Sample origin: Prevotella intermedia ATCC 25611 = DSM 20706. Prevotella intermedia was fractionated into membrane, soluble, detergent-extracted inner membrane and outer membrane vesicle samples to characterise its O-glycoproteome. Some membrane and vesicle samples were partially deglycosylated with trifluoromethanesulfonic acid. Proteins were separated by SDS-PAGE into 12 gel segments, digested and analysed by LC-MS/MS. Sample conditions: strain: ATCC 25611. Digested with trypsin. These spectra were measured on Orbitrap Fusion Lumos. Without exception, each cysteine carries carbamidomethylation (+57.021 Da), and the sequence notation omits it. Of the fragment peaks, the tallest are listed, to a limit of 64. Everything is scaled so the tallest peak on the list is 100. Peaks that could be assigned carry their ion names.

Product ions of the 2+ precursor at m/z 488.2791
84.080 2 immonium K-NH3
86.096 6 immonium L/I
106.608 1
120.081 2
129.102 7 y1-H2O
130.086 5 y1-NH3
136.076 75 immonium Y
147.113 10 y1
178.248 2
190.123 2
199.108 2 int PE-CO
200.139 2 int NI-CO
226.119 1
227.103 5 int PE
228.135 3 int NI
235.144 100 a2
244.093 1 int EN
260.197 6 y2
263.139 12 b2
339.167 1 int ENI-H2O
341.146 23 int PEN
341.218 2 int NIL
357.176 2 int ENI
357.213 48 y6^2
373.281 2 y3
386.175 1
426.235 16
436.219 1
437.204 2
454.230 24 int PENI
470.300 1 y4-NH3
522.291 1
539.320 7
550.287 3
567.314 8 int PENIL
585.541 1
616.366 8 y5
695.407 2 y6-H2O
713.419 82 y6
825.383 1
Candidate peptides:
1. YVPENILK	0.99
Calculated monoisotopic mass: 974.5437 Da; Precursor error: -0.0 ppm; Explained intensity: 91%; Cleavages seen: 5 of 7; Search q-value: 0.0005; Neutral mass: 974.544 Da